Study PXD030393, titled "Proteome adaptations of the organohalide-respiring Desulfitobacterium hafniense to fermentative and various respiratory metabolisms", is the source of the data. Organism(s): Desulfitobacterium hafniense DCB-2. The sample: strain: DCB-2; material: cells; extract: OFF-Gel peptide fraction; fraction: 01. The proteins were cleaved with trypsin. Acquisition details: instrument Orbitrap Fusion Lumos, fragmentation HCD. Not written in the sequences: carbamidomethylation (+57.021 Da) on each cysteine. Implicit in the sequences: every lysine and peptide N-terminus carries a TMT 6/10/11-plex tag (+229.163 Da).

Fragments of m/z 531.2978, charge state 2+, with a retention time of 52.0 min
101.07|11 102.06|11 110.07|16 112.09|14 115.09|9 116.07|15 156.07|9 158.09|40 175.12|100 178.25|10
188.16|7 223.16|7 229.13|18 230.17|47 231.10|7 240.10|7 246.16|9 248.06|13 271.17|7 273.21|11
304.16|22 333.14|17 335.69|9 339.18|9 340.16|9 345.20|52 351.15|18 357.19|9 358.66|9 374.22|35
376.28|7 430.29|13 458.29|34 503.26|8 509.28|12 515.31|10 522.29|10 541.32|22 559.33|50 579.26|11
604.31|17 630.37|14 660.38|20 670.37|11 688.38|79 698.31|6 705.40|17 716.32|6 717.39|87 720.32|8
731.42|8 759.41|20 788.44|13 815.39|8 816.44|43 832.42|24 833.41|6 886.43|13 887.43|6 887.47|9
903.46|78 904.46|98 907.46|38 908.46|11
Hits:
- DLETGAAR 0.30
- LDETGAAR 0.25
- LDTEGAAR 0.20
The peaks leave doubt about the order of one residue pair.
Neutral mass: 1060.581 Da
Fragment annotation for the first candidate: [(102.06, "Imm-E"), (112.09, "Imm-R-NH3"), (158.09, "y1-NH3"), (175.12, "y1"), (229.13, "y2-NH3"), (230.17, "cleaved tag"), (231.10, "int ET"), (246.16, "y2"), (345.20, "b1"), (357.19, "y4-NH3"), (374.22, "y4"), (430.29, "a2"), (458.29, "b2"), (522.29, "parent-H2O++"), (559.33, "a3"), (604.31, "y6"), (660.38, "a4"), (670.37, "b4-H2O"), (688.38, "b4"), (717.39, "y7"), (788.44, "a6"), (816.44, "b6"), (887.47, "b7")]